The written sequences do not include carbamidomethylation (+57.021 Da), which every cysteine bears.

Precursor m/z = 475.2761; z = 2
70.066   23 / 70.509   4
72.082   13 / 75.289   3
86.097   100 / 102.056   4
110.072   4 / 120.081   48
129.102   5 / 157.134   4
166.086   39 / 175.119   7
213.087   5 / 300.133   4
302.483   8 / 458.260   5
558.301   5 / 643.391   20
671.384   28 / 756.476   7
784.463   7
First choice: NRLSSLLF
How sure: 0.90
Monoisotopic mass: 948.5393 Da | Mass error: -1.7 ppm | Intensity explained: 74% | Backbone bonds with an ion: 3 of 7 | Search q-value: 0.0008 | Precursor neutral mass: 948.538 Da
Ions assigned: {"L/I immonium": 86.10, "F immonium": 120.08, "y1": 166.09, "b5": 558.30, "a6": 643.39, "b6": 671.38, "a7": 756.48, "b7": 784.46}

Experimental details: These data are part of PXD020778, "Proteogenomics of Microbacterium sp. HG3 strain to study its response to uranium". In terms of species, the sample is from Microbacterium sp. The study examines the proteome of Microbacterium sp. HG3 exposed to 10 µM uranyl nitrate compared with unexposed control cultures. Samples were taken 30 min, 4 h and 24 h after exposure, and spectra were searched against a protein database derived from the strain's complete genome. Sample conditions: strain: HG3. Peptides were produced with trypsin as the protease. Acquired on Q Exactive HF.